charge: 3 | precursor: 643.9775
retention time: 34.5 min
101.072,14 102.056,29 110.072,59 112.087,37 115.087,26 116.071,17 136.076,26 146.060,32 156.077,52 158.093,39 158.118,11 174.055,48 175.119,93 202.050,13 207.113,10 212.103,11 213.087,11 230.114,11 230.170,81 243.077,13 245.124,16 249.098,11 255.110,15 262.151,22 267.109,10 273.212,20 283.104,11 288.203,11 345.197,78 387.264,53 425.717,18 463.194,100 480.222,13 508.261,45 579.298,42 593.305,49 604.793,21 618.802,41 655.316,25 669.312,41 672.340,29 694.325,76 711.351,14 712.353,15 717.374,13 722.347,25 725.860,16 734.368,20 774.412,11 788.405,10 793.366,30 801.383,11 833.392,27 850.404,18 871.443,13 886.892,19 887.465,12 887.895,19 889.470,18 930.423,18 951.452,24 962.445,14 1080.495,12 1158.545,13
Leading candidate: [+229.1629]-DYADRETQELW[+31.9898]SR (fairly confident)
PTMs: a TMT 6/10/11-plex tag on the N-terminus and dioxidation on W11 | Bonds covered: 12 of 12 | Organism: Mus musculus | Residues whose order the peaks leave open: none
Identified fragments: y1 = 175.119, y2 = 262.151, y3 = 480.222, y4 = 593.305, y5 = 722.347, y6 = 850.404, y7 = 951.452, y9^2 = 618.802, y12^2 = 793.366, b1 = 345.197, b2 = 508.261, b3 = 579.298, b4 = 694.325, b5^2 = 425.717, b8^2 = 604.793, b9^2 = 669.312, b10^2 = 725.860, y1-NH3 = 158.093, y2-NH3 = 245.124, y3-NH3 = 463.194, b5-NH3 = 833.392, b6-NH3 = 962.445, internal-TQ-H2O = 212.103, internal-TQ = 230.114, imm(Q) = 101.072, imm(E) = 102.056, imm(R-NH3) = 112.087, imm(Y) = 136.076, tag ion = 230.170

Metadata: Source organism: Mus musculus. Conditions of this sample: strain: C57BL/6 background; material: tibialis anterior muscle; health: mixed: healthy and Duchenne muscular dystrophy models; time: 80 weeks of age; multiplexed genotypes: wild type, mdx, mdx52 (3 mice each); fraction: IEF fraction 31. Protease used: trypsin. Recorded with HCD fragmentation (instrument: Q Exactive).